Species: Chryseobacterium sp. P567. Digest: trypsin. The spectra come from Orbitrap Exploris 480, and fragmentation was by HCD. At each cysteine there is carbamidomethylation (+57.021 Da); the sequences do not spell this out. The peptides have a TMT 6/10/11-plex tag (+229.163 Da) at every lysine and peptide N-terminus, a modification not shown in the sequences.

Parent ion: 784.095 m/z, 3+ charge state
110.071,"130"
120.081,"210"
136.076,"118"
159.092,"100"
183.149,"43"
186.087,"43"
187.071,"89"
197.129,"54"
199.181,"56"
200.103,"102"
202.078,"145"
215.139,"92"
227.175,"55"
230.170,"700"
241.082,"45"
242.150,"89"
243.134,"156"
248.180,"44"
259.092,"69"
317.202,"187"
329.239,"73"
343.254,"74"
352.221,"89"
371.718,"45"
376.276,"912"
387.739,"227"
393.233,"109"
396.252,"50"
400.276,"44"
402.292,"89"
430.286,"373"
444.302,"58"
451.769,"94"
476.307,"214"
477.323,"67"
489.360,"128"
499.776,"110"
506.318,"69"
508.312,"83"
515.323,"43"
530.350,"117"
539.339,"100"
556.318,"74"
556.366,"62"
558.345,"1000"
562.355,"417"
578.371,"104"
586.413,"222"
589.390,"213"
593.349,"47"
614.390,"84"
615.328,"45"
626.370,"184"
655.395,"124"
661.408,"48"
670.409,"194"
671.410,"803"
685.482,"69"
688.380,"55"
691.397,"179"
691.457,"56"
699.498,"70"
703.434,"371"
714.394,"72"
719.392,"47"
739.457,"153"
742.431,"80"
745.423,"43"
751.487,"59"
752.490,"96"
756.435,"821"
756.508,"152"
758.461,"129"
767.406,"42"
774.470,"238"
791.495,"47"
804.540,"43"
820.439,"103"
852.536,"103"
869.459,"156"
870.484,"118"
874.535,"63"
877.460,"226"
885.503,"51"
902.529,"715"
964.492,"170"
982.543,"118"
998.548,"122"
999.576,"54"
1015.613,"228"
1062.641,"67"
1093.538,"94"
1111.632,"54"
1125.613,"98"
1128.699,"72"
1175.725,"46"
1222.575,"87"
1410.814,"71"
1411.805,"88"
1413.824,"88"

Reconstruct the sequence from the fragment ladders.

The neutral mass is 2349.263 Da for the 3+ precursor at m/z 784.095.

y-ion ladder, read starting at the C-terminus, from H2O plus a proton (19.018):
y1 376.276: +357.258 = K(+229.16)
y2 562.355: +186.079 = W
y3 691.397: +129.042 = E
y4 820.439: +129.042 = E
y5 877.460: +57.021 = G
y6 964.492: +87.032 = S
y7 1093.538: +129.046 = E
y8 1222.575: +129.037 = E
From the last y ion to the whole peptide (MH+): 1127.70 = an unresolved gap

The b series goes from the N-terminus, and its starting value is a proton (1.007):
b1 329.239: +328.232 = V with the terminal +229.16
b2 476.307: +147.068 = F
b3 589.390: +113.083 = L/I
b4 703.434: +114.044 = N
b5 774.470: +71.036 = A
b6 902.529: +128.059 = Q
b7 1015.613: +113.084 = L/I
b8 1128.699: +113.086 = L/I

We match the spectrum to VFINAQILEESGEEWK, calculated mass 2349.262 Da. Caveat: nothing in these steps tells L from I.

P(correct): 0.99
Annotated peaks: 376.276 [y1], 562.355 [y2], 691.397 [y3], 820.439 [y4], 877.460 [y5], 964.492 [y6], 1093.538 [y7], 1222.575 [y8], 329.239 [b1], 476.307 [b2], 589.390 [b3], 703.434 [b4], 774.470 [b5], 902.529 [b6], 1015.613 [b7], 1128.699 [b8], 885.503 [b6-NH3], 874.535 [a6], 120.081 [F immonium], 159.092 [W immonium], 230.170 [cleaved tag]